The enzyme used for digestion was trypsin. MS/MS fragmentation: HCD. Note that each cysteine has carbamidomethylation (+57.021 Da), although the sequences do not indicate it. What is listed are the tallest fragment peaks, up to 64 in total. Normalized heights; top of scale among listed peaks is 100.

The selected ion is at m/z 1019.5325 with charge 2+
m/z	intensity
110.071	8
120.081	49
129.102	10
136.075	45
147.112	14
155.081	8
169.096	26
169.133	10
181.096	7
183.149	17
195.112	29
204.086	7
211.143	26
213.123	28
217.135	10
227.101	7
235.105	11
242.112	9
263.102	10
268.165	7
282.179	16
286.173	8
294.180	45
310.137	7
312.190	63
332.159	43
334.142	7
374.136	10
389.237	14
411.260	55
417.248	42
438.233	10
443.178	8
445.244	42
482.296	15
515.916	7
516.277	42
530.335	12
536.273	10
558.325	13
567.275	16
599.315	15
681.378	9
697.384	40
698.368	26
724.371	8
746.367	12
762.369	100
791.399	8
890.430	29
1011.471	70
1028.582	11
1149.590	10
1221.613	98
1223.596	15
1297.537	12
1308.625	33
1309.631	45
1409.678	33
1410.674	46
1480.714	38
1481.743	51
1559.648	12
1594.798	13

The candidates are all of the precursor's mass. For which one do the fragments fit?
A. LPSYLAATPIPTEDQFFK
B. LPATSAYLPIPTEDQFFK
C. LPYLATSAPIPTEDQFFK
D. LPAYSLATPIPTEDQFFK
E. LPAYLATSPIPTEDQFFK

Chosen: E (LPAYLATSPIPTEDQFFK).

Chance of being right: 0.99
What each peak is: y1 +K at 147.112 | y2 +F at 294.180 | y8 at 1011.471 | y10 +PI at 1221.613 | y11 +S at 1308.625 | y12 +T at 1409.678 | y13 +A at 1480.714 | b2 +LP at 211.143 | b3 +A at 282.179 | b4 +Y at 445.244 | b5 +L at 558.325 | y1-18 at 129.102 | a2 at 183.149 | a4 at 417.248 | int LAT-18 at 268.165 | int LAT at 286.173 | int IPT at 312.190 | int PAY at 332.159 | int PTED at 443.178 | int PAYLA at 516.277 | immonium F at 120.081 | immonium Y at 136.075 | y11+i at 1309.631 | y12+i at 1410.674